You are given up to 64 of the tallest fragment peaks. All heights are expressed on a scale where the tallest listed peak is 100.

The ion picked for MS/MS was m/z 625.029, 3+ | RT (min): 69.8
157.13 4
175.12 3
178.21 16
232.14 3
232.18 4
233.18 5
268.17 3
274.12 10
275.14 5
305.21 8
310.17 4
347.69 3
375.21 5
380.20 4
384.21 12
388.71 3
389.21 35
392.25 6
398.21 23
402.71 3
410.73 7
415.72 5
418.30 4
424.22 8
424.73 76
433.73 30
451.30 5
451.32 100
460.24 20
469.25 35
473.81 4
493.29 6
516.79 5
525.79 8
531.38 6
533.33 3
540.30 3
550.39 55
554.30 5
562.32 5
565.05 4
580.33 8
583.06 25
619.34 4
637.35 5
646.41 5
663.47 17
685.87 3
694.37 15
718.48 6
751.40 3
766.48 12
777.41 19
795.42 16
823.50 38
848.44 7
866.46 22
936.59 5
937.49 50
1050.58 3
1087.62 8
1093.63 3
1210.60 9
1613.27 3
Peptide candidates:
  (+304.21)-STSGGTAALGCLVK(+304.21) (0.99)
Molecular formula: C68[13C]14H143N17[15N]4O25S; Calculated mass: 1872.0636 Da; Explained intensity: 50%; Backbone bonds with an ion: 13 of 13; From protein: IgG3 (IGHG3, A0A4E9FT70); Position in protein: 16-29; Taxon: Mus musculus; Order taken from the database: none
Interpreted peaks:
451.32 y1+ +K(+304.21)
550.39 y2+ +V
663.47 y3+ +L
766.48 y4+ +C
823.50 y5+ +G
936.59 y6+ +L
392.25 b1+ +(+304.21)-S
493.29 b2+ +T
580.33 b3+ +S
637.35 b4+ +G
694.37 b5+ +G
795.42 b6+ +T
866.46 b7+ +A
937.49 b8+ +A
1050.58 b9+ +L
1210.60 b11+ +GC
562.32 b3-H2O+
619.34 b4-H2O+
777.41 b6-H2O+
848.44 b7-H2O+
274.12 int(LGC)
305.21 intact tag

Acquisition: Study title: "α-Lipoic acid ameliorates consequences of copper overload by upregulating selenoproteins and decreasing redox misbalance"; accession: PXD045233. The sample under study is from Mus musculus. The study tests whether alpha-lipoic acid (LA) mitigates copper overload in mouse 3T3-L1 preadipocytes lacking the copper transporter Atp7a, comparing it with the copper chelator bathocuproinedisulfonate (BCS). Wild type and Atp7a knockout cells were treated with or without LA or BCS for 10 days, and their proteomes were compared by TMT-labelled and DIA proteomics. Sample details: strain: 3T3-L1; material: preadipocytes; method: TMTpro labelling, no fractionation. Digestion protease: trypsin. Fragmentation was carried out by HCD.